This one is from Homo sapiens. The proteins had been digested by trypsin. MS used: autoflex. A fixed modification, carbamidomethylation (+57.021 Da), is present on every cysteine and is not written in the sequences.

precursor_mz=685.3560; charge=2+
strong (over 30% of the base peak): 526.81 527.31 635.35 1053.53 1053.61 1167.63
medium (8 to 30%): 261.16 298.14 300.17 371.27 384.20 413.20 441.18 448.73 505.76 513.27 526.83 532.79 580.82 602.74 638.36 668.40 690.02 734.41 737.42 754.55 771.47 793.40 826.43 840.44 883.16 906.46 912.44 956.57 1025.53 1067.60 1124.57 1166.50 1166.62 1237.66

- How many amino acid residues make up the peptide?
  Length: 13 residues.

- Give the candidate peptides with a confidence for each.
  {"IDLGVHVDGFIAN": "almost certain, 99%"}

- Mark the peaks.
  b6 = 635.35 | b7 = 734.41 | b9 = 906.46 | b10 = 1053.53 | b11 = 1166.62 | b12 = 1237.66 | y10-H2O^2+ = 505.76 | y11-NH3 = 1124.57 | b11 isotope = 1167.63

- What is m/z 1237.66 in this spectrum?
  The ion at m/z 1237.66 is b12, corresponding to the first 12 residues (IDLGVHVDGFIA), charge 1+.

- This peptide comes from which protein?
  Proliferation-associated protein 2G4 (PA2G4, Q9UQ80), residues 108 to 120.

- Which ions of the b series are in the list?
  b6, b7, b9, b10, b11 and b12.